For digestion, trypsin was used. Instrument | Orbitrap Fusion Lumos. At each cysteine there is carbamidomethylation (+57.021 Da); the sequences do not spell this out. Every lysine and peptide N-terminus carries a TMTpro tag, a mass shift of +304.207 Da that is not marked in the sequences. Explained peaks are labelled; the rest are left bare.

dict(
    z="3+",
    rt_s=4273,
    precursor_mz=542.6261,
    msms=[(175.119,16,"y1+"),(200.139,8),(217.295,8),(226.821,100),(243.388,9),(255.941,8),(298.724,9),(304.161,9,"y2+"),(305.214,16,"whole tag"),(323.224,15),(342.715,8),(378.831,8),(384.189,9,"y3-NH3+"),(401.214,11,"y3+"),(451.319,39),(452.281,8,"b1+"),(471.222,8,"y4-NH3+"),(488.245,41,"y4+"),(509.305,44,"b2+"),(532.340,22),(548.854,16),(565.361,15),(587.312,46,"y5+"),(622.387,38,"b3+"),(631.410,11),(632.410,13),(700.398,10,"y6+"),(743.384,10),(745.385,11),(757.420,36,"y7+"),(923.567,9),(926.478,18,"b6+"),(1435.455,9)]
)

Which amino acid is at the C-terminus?
Arginine, symbol R.

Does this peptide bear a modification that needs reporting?
No reportable modification.

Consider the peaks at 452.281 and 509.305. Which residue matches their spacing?
Here the gap is 57.024, a match for glycine (G) with its residue mass of 57.021.

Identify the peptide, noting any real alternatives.
FGLSCGLVSPER, confident, 99%

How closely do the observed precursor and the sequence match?
Using the theoretical m/z of 542.6262, one obtains an error of -0.2 ppm.